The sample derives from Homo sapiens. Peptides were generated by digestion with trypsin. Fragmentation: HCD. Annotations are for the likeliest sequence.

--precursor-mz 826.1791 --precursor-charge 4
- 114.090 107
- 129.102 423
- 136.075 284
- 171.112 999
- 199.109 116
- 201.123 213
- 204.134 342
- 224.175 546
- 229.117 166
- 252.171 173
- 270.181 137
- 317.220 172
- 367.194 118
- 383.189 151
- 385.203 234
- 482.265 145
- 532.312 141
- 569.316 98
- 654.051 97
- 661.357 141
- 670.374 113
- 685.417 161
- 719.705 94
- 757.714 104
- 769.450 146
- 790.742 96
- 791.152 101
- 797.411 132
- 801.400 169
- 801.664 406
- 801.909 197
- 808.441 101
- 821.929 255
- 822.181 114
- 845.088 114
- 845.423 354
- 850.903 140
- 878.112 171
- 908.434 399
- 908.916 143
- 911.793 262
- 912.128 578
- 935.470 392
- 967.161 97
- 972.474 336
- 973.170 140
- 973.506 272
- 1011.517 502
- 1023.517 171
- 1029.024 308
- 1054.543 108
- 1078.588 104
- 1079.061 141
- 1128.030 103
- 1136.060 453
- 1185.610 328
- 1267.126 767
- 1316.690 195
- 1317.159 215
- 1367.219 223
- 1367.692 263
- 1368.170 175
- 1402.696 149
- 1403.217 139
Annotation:
| m/z | ion |
|---|---|
| 114.09 | a1 |
| 129.10 | y1-H2O |
| 136.08 | Y immonium |
| 171.11 | int. LG |
| 201.12 | int. TV |
| 204.13 | y2 |
| 229.12 | int. DL |
| 252.17 | b2-H2O |
| 270.18 | b2 |
| 317.22 | y3 |
| 367.19 | b3-H2O |
| 385.20 | b3 |
| 532.31 | y6 |
| 661.36 | y7 |
| 670.37 | b6 |
| 757.71 | y21+++ |
| 769.45 | b7 |
| 790.74 | y22+++ |
| 821.93 | parent-NH3++++ |
| 822.18 | parent-NH3++++ iso1 |
| 845.09 | y23+++ |
| 850.90 | y16++ |
| 878.11 | y24+++ |
| 908.43 | y17++ |
| 911.79 | y25+++ |
| 912.13 | y25+++ iso1 |
| 935.47 | y26+++ |
| 972.47 | y18++ |
| 973.17 | y27+++ |
| 973.51 | y27+++ iso1 |
| 1011.52 | y28+++ |
| 1023.52 | y10 |
| 1029.02 | y19++ |
| 1136.06 | y21++ |
| 1185.61 | y22++ |
| 1267.13 | y23++ |
| 1316.69 | y24++ |
| 1402.70 | y26++ |
Sequence: (+42.01)-VKDLATVYVDVLKDSGRDYVSQFEGSALGK - 95%
Mods: acetylation on the N-terminus
Intensity explained: 69%
Backbone bonds with an ion: 17 of 29
Protein match: Apolipoprotein A-I (APOA1, P02647)
Species: Homo sapiens
Order not fixed by the main ion series: V1-K2, D10-V11, S15-V20, S21-F23, G25-A27, G29-K30